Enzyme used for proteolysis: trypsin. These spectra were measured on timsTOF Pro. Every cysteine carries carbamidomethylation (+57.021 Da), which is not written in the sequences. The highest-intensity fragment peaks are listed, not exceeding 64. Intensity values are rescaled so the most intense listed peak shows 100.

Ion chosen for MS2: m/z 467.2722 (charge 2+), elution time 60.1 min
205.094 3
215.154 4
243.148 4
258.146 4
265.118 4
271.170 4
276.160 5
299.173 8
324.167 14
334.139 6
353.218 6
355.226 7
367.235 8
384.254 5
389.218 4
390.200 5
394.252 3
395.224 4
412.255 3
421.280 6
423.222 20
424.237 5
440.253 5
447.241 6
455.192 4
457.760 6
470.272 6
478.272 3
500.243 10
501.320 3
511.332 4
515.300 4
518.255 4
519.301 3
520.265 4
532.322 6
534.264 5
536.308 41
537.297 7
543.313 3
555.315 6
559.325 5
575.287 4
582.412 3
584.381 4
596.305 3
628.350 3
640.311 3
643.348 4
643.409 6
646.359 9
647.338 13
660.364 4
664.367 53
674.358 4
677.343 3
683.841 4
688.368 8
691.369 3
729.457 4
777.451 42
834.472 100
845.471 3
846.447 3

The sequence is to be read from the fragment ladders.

The neutral mass of the precursor (m/z 467.2722, 2+) is 932.530 Da.

In the y series, reading runs from the C-terminus and begins at water plus a proton (19.018):
y 423.222: +404.204 = residues not identified by this step
y 536.308: +113.086 = L/I
y 664.367: +128.059 = Q
y 777.451: +113.084 = L/I
y 834.472: +57.021 = G
The whole peptide (MH+) lies 99.07 above the last y ion, matching V

Sequence with mass gaps: VGLQL(404.204 Da). Mass does not tell L from I, so L stands for either.

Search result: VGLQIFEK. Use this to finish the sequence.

The gap of 404.204 is FEK, calculated 404.206.
The peptide's calculated mass is 932.533 Da.

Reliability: confident, 99%
Peaks accounted for: 258.146 [y2-H2O]; 299.173 [internal GLQ]; 389.218 [internal QIF]; 390.200 [internal IFE]; 412.255 [internal GLQI]; 423.222 [y3]; 536.308 [y4]; 646.359 [y5-H2O]; 647.338 [y5-NH3]; 664.367 [y5]; 777.451 [y6]; 834.472 [y7]